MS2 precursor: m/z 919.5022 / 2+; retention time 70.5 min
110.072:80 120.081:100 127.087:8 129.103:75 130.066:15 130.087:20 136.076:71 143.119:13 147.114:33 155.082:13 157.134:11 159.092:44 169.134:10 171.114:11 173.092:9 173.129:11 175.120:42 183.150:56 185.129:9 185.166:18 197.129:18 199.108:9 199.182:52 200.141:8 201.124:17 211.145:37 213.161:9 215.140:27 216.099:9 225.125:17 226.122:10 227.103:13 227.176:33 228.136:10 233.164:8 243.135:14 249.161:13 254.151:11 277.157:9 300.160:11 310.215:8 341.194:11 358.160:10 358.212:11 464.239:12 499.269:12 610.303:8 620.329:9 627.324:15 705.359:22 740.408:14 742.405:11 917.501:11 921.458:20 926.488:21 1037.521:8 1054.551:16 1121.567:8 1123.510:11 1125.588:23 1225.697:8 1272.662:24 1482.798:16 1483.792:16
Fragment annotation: Imm-H 110.072; Imm-F 120.081; y1-H2O 129.103; y1-NH3 130.087; y1 147.114; Imm-W 159.092; internal PI-CO 183.150; internal EP-CO 199.108; a2 199.182; internal PI 211.145; internal IE-CO 215.140; internal QS 216.099; internal IE-H2O 225.125; internal EP 227.103; b2 227.176; internal IE 243.135; y3 341.194; internal PIF 358.212; y5 499.269; y6-NH3 610.303; y6 627.324; y7 740.408; y8 926.488; y9-NH3 1037.521; y9 1054.551; y10 1125.588; y11 1272.662; y13 1482.798; y13 isotope 1483.792
Best candidate: LIEPIFAQWIQSAHGK
Match probability: 99%
Modified residues: none
Elemental formula: C87H132N22O22
Monoisotopic mass: 1836.9887 Da
Mass error: +0.6 ppm
Explained intensity: 62%
Backbone bonds with an ion: 11 of 15
Specificity: one end was not made by the enzyme
Order not fixed by the main ion series: P4-I5, S12-A13, H14-G15

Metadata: The protease here was trypsin. Tandem mass spectra were obtained by HCD.